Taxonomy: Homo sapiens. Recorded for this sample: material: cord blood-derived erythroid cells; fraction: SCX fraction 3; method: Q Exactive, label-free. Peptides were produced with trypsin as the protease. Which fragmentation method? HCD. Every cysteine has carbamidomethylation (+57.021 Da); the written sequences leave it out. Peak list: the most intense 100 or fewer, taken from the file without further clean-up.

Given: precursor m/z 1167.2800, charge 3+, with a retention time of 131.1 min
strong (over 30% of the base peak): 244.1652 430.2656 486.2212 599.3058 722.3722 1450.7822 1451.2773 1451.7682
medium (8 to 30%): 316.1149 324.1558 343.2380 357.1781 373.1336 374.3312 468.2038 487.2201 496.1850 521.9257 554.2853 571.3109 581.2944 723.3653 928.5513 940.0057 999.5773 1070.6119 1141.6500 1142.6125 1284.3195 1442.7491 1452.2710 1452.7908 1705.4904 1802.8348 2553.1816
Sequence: GGEELLPPESTPIPANLSQNLEAAAATQVAVSVPK at M+1
Estimated confidence: 0.65
Also possible: GGEELLPPESTPIPANLSQN[Deamidated]LEAAAATQVAVSVPK (confidence 0.10); GGEELLPPESTPIPAN[Deamidated]LSQNLEAAAATQVAVSVPK (confidence 0.10); GGEELLPPESTPIPANLSQ[Deamidated]NLEAAAATQVAVSVPK (confidence 0.05)
Protein: Eukaryotic translation initiation factor 4 gamma 1 (EIF4G1, Q04637); Species: Homo sapiens
Annotation, taking the likeliest candidate:
  244.1652 y2
  316.1149 int GEE
  324.1558 int PPE
  343.2380 y3
  357.1781 int NLE
  373.1336 b4
  430.2656 y4
  468.2038 b5-H2O
  486.2212 b5
  487.2201 b5 isotope
  571.3109 a6
  581.2944 b6-H2O
  599.3058 b6
  928.5513 y9
  940.0057 y19-H2O++
  999.5773 y10
  1070.6119 y11
  1141.6500 y12
  1450.7822 y29++
  1451.2773 y29++ isotope
  1451.7682 y29++ 2nd isotope
  1452.2710 y29++ 3rd isotope